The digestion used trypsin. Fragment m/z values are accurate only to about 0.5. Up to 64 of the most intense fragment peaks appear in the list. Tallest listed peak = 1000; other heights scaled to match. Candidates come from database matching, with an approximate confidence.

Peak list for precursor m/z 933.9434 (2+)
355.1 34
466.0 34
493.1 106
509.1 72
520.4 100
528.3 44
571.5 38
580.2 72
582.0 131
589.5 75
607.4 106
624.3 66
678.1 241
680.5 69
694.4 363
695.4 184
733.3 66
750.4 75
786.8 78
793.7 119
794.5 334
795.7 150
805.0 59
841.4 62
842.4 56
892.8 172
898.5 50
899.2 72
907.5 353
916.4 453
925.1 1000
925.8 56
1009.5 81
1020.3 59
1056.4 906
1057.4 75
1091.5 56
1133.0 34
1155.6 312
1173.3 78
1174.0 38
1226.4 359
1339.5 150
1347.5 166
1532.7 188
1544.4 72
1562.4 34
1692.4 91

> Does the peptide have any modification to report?
Yes, the peptide bears oxidation on M11 and carbamidomethylation on C16.

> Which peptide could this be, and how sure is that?
QLNTAIAVSQM(ox)SSGQC(cam)R (near certain)

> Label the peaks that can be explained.
925.1,parent-H2O^2
1056.4,y9
694.4,y6
1226.4,y11
794.5,b8-NH3
1155.6,y10
1532.7,b15
1347.5,b13
1339.5,y12
607.4,y5
520.4,y4
1009.5,b10-NH3
1057.4,y9 isotope
624.3,b6-NH3
841.4,y7
898.5,b9
528.3,b5